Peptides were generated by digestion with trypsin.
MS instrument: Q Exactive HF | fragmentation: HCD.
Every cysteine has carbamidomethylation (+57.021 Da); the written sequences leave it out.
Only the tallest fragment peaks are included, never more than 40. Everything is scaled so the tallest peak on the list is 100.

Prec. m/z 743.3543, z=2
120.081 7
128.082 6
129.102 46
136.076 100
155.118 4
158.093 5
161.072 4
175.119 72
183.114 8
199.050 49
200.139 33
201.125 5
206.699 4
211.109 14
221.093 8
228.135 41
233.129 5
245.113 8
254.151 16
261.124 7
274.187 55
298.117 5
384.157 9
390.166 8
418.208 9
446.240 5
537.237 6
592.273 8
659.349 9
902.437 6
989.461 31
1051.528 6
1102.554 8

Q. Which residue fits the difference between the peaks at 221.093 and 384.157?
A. The spacing comes out at 163.064. That corresponds to tyrosine (Y), residue mass 163.063.

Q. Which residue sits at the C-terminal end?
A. R (arginine).

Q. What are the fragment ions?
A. 175.119: y1; 274.187: y2; 446.240: y4; 659.349: y6; 902.437: y8; 989.461: y9; 1102.554: y10; 221.093: b2; 384.157: b3; 158.093: y1-NH3; 183.114: LS-H2O internal; 201.125: LS internal; 136.076: imm(Y)

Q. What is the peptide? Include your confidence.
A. YGYLSQDNVGDVR - 99%

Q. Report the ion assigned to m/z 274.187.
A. The peak at m/z 274.187 is y2: the last 2 residues (VR), charge 1+.

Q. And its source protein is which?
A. Putative acyl-coenzyme A oxidase At3g06690 (At3g06690, P0CZ24), residues 131 to 143 (not unique: other genes encoding it, 7).